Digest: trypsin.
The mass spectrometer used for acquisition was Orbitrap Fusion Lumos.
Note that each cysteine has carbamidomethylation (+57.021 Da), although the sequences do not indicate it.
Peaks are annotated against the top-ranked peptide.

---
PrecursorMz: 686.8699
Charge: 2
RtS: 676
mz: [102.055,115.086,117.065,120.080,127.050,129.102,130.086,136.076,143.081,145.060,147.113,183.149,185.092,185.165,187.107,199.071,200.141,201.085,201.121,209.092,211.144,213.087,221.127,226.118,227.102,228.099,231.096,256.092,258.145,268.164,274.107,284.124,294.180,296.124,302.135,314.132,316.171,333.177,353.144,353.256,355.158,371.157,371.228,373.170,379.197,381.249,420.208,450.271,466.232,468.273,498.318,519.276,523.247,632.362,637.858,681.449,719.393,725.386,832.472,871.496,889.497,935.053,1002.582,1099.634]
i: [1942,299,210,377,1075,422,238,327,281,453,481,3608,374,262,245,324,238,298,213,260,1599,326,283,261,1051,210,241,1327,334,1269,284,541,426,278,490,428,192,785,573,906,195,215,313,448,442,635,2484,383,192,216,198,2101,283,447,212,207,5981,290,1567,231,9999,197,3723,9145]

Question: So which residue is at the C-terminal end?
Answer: Lysine, written K.

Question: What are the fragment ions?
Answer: 147.113 y1; 333.177 y3; 420.208 y4; 519.276 y5; 632.362 y6; 719.393 y7; 832.472 y8; 889.497 y9; 1002.582 y10; 1099.634 y11; 145.060 b2; 371.157 b4; 129.102 y1-H2O; 130.086 y1-NH3; 258.145 y2-H2O; 127.050 b2-H2O; 256.092 b3-H2O; 353.144 b4-H2O; 466.232 b5-H2O; 523.247 b6-H2O; 117.065 a2; 183.149 int. PL-CO; 187.107 int. VS; 201.121 int. IS; 209.092 int. EP-H2O; 211.144 int. PL; 227.102 int. EP; 268.164 int. PLG; 296.124 int. SEP-H2O; 314.132 int. SEP; 371.228 int. LGIS; 373.170 int. VSGE; 381.249 int. PLGI; 102.055 immonium E

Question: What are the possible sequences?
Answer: GSEPLGISIVSGEK
ID confidence: 99%

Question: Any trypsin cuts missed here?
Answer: It has none.